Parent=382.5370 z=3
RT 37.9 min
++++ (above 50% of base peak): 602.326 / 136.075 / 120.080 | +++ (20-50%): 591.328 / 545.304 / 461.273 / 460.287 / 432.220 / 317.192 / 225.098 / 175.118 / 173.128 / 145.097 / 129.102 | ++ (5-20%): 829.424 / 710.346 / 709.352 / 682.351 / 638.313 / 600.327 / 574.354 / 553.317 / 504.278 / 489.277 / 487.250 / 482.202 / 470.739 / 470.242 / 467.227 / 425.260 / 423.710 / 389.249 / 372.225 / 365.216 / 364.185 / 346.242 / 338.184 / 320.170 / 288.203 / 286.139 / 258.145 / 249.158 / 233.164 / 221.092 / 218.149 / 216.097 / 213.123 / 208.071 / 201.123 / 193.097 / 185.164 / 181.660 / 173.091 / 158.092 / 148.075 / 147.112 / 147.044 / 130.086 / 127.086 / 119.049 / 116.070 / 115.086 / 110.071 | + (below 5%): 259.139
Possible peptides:
#1 VLSHATGDFAK, secure, 99%
Modified residues: none
Formula: C51H80N14O16
Monoisotopic mass: 1144.5877 Da
Precursor error: +1.3 ppm
Explained intensity: 26%
Bond coverage: 7 of 10
Species: Mycobacterium tuberculosis
Measured neutral mass: 1144.589 Da
Residues whose order the peaks leave open: V1-L2, T6-D8
Matched peaks:
110.071,imm(H)
120.080,imm(F)
129.102,y1-H2O
130.086,y1-NH3
147.112,y1
185.164,a2
201.123,y2-NH3
218.149,y2
320.170,internal LSH-H2O
338.184,internal LSH
365.216,y3
423.710,y8++
467.227,y9++
591.328,b6-H2O
638.313,y6
709.352,y7

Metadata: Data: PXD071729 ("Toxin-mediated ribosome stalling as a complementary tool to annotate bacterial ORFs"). The biological source of the sample is Mycobacterium tuberculosis H37Rv. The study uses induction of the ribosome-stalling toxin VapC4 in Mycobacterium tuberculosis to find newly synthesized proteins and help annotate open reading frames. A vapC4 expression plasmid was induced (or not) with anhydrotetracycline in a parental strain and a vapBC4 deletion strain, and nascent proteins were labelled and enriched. For digestion, trypsin was used. Acquisition instrument: Orbitrap Eclipse.